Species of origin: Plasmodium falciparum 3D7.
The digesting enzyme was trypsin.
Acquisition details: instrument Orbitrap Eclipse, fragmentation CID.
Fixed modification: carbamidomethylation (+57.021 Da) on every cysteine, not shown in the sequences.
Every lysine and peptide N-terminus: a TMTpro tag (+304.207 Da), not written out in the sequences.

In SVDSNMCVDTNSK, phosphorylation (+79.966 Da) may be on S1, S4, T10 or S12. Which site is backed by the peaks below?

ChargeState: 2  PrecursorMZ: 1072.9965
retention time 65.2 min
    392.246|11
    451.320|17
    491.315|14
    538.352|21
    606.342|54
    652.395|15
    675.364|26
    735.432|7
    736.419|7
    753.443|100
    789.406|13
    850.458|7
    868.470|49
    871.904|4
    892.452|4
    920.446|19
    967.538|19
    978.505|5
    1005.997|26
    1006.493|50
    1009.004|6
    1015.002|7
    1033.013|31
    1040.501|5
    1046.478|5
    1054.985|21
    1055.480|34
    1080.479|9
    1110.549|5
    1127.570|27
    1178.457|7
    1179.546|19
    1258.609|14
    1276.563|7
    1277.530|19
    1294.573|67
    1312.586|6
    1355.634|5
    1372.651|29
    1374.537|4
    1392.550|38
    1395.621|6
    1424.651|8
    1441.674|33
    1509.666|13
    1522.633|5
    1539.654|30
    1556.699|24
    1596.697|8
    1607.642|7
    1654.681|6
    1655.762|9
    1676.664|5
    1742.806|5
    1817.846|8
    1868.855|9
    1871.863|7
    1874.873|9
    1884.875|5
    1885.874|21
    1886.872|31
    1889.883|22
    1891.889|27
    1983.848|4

The site is S4, that is, SVDS[Phospho]NMCVDTNSK. It is S4, and not S1, that fits b2 at 491.315, b3 at 606.342 and y10 at 1539.654. Fits S4, not T10: y4 at 753.443, y5 at 868.470 and b9 at 1392.550. Take y4 at 753.443, y5 at 868.470 and b9 at 1392.550: this evidence fits S4 and not S12.

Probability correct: 99%
Fragment matches:
451.32 → y1
538.35 → y2
652.40 → y3
753.44 → y4
868.47 → y5
967.54 → y6
1127.57 → y7
1258.61 → y8
1372.65 → y9
1539.65 → y10
1654.68 → y11
392.25 → b1
491.32 → b2
606.34 → b3
1178.46 → b7
1277.53 → b8
1392.55 → b9
1607.64 → b11
735.43 → y4-H2O
736.42 → y4-NH3
850.46 → y5-H2O
1110.55 → y7-NH3
1355.63 → y9-NH3
1441.67 → y10-H3PO4
1522.63 → y10-NH3
1556.70 → y11-H3PO4
1655.76 → y12-H3PO4
675.36 → b4-H3PO4
789.41 → b5-H3PO4
920.45 → b6-H3PO4
1080.48 → b7-H3PO4
1179.55 → b8-H3PO4
1294.57 → b9-H3PO4
1374.54 → b9-H2O
1395.62 → b10-H3PO4
1509.67 → b11-H3PO4
1596.70 → b12-H3PO4
1676.66 → b12-H2O